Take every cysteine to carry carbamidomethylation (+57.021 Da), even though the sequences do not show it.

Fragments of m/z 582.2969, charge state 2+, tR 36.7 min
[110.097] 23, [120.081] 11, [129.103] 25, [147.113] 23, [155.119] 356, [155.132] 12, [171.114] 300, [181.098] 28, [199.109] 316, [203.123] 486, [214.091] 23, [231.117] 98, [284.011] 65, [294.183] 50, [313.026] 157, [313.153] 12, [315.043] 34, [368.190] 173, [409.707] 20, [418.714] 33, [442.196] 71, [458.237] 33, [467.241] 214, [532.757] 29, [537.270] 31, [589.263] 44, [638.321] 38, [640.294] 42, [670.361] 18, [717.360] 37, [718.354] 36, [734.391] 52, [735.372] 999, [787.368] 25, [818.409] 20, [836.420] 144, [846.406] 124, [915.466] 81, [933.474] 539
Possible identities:
1. VMPTPTN(deam)QFK	55%
2. VMPTPTNQ(deam)FK	45%
Localization is not certain.
Protein match: G2 and S phase-expressed protein 1 (GTSE1, Q9NYZ3)
Protein's organism: Homo sapiens
Peak annotations for the leading candidate: 120.081 (imm. F), 129.103 (y1-H2O), 147.113 (y1), 171.114 (PT-CO internal), 181.098 (PT-H2O internal), 199.109 (PT internal), 203.123 (a2), 231.117 (b2), 294.183 (y2), 368.190 (y6²⁺), 409.707 (y7-H2O²⁺), 418.714 (y7²⁺), 442.196 (PTN(deam)Q internal), 458.237 (y8-H2O²⁺), 467.241 (y8²⁺), 532.757 (y9²⁺), 537.270 (y4), 589.263 (PTN(deam)QF internal), 638.321 (y5), 640.294 (PTPTN(deam)Q internal), 717.360 (y6-H2O), 735.372 (y6), 818.409 (y7-H2O), 836.420 (y7), 915.466 (y8-H2O), 933.474 (y8)

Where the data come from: The biological source of the sample is Homo sapiens. Enzyme: trypsin. Fragmentation used: HCD.